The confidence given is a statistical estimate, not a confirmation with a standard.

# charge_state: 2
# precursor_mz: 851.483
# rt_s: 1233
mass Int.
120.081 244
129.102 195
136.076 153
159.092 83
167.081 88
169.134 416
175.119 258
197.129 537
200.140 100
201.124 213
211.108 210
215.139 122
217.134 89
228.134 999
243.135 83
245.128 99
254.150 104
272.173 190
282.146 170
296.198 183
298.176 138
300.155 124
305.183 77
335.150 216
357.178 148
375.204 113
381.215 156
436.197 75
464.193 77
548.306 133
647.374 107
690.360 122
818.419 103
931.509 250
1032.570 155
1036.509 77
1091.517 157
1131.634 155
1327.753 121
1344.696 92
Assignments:
imm F	120.081
y1-H2O	129.102
a2	200.140
b2-NH3	211.108
b2	228.134
internal-PVV	296.198
y3	305.183
b3	375.204
y6	548.306
y7	647.374
y10	931.509
y11	1032.570
y12	1131.634
y14	1327.753
Possible sequences: {"VQFPVVTANVVATAASK": "almost certain"}
Modified residues: none
Elemental formula: C77H128N20O23
Calculated monoisotopic mass: 1700.9461 Da
Cleavages seen: 8 of 16
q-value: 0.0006
Observed mass: 1700.951 Da
Order not shown by the fragments: V1-Q2, P4-V5, A8-V10, A12-A14, A15-K17

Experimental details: Proteolytic enzyme: trypsin. Measured on Q Exactive (HCD).